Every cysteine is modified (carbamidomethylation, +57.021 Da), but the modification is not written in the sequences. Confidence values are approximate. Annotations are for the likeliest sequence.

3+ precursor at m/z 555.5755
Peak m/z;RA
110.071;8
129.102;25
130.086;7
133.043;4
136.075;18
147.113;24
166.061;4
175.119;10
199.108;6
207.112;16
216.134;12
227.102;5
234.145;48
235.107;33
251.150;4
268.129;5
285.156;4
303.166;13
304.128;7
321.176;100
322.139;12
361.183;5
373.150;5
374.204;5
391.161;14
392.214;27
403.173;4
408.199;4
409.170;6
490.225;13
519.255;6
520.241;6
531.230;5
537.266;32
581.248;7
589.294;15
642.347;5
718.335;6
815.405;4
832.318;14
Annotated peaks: 589.294 (y5); 832.318 (b8-H2O); 490.225 (y4); 175.119 (y1); 110.071 (immonium H); 718.335 (y6); 199.108 (a2); 361.183 (y3); 227.102 (b2); 531.230 (b5-H2O); 403.173 (b4-H2O); 408.199 (y7++)
Possible sequences:
  EPGHQEGDPEVEADR | secure, 99%
Modified residues: none
Chemical formula: C67H101N21O29
Precursor mass error: -1.6 ppm
Protein match: Golgi integral membrane protein 4 (Golim4, Q8BXA1)
Order taken from the database: E1-P2, G3-D8, A13-D14

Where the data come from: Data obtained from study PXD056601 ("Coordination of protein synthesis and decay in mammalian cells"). In terms of species, the sample is from Mus musculus. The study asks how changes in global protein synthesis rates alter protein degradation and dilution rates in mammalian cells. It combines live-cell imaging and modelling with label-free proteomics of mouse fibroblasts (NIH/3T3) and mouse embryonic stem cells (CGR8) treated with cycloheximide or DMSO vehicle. enzyme=trypsin. How were the spectra acquired? On Orbitrap Exploris 480, using HCD.